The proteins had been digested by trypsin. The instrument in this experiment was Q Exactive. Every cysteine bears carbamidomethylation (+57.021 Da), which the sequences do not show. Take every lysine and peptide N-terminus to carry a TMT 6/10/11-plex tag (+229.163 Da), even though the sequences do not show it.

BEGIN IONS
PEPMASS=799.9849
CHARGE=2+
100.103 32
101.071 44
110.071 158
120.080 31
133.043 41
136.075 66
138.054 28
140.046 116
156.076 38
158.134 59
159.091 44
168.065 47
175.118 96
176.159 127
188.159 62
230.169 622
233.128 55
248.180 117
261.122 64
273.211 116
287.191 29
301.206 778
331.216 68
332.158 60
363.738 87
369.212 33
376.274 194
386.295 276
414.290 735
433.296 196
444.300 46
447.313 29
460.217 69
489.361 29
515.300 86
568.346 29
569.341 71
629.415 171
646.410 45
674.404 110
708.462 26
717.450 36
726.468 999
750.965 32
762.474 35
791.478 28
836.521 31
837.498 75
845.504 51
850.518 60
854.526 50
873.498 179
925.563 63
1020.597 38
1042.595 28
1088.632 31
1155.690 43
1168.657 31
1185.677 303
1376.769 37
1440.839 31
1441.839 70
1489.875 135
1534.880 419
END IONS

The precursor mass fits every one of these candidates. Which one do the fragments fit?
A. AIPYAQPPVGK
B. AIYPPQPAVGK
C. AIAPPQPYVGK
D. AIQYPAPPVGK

The answer is AIPYAQPPVGK, option A. Matches among the b and y ions: 13 for A, 7 for B, 5 for C and 9 for D.

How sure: high, 99%
What each peak is: imm(Q) = 101.07; imm(Y) = 136.08; intact tag = 230.17; internal PY-CO = 233.13; internal PY = 261.12; a1 = 273.21; b1 = 301.21; internal PYA = 332.16; y5^2 = 363.74; y1 = 376.27; a2 = 386.30; b2 = 414.29; y2 = 433.30; internal PYAQ = 460.22; y4 = 629.42; a4 = 646.41; b4 = 674.40; y5 = 726.47; prec-NH3^2 = 791.48; y6-NH3 = 837.50; a6 = 845.50; y6 = 854.53; b6 = 873.50; y7 = 925.56; y8 = 1088.63; y9-NH3 = 1168.66; y9 = 1185.68